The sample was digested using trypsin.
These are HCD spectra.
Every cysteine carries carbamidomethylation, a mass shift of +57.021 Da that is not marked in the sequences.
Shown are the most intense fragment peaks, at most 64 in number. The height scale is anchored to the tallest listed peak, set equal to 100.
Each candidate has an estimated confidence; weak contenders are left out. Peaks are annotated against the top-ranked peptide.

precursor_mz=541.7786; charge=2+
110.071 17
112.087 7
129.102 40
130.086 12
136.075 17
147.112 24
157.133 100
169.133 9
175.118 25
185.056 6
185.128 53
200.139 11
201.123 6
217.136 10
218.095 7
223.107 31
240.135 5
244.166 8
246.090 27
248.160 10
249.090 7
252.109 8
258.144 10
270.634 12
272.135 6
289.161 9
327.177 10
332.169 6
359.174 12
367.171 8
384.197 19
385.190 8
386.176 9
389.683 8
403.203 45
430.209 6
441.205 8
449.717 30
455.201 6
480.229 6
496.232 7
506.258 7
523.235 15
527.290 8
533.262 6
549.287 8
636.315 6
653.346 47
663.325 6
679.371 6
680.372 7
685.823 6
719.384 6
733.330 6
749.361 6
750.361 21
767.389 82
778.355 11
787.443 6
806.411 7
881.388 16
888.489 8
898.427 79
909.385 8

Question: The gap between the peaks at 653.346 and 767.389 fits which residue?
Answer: It works out to 114.043, which fits asparagine (N) (residue mass 114.043).

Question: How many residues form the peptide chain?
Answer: 9 residues.

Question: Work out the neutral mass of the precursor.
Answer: 1081.543 Da = 2 × (m/z − 1.00728).

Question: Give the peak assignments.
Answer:
y1 +R	175.118
y2 +N	289.161
y3 +N	403.203
y4^2 +H	270.634
y5 +L	653.346
y5^2	327.177
y6 +N	767.389
y6^2	384.197
y7 +M	898.427
y7^2	449.717
y8^2 +L	506.258
b2 +AL	185.128
b4 +MN	430.209
y2-NH3	272.135
y3-NH3	386.176
y4-NH3	523.235
y5-NH3	636.315
y6-NH3	750.361
y7-NH3^2	441.205
b6-NH3	663.325
b6-NH3^2	332.169
a2	157.133
precursor-NH3^2	533.262
internal MN-CO	218.095
internal MN	246.090
internal HN	252.109
internal LMN	359.174
internal MNLH	496.232
immonium H	110.071
immonium R-NH3	112.087

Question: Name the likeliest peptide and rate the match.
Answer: ALMNLHNNR
Estimated confidence: near certain

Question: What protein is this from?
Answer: Protein Wnt-2 (WNT2, P09544), residues 184 to 192 (not unique: other genes encoding it, 2).

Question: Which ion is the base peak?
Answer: The signal at m/z 157.133 is annotated a2: the first 2 residues (AL), charge 1+, minus CO.

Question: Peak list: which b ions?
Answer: b2 and b4.